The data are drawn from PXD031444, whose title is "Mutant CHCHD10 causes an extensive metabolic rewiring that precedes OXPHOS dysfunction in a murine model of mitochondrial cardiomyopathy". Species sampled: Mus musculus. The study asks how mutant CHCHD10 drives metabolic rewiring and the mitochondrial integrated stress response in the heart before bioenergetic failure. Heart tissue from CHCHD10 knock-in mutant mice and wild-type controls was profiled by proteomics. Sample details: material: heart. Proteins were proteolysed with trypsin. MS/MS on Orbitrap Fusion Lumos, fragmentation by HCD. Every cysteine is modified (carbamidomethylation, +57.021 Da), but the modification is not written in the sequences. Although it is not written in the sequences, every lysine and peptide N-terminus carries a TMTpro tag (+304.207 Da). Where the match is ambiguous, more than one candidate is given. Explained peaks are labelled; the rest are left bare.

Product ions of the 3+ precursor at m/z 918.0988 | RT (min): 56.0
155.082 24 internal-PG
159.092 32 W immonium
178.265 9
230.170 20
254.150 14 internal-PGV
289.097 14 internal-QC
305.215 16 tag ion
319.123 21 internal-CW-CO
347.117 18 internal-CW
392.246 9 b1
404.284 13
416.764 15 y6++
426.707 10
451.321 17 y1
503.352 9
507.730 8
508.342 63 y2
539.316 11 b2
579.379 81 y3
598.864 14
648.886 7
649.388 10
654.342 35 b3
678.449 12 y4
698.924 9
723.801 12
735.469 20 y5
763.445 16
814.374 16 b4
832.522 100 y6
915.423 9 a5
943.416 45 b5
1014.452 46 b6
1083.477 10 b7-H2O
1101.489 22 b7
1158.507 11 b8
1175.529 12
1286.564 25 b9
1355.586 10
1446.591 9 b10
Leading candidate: SFDCEASGQCWCQPGVAGK
ID confidence: near certain
Molecular formula: C104[13C]14H180N28[15N]4O37S3; Mass error: +1.6 ppm; Share of listed intensity explained: 81%; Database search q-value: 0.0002; Source protein: Laminin subunit alpha-2 (Lama2, Q60675); Residues: 972-990; Observed mass: 2751.275 Da; Stretches of unproven order: W11-Q13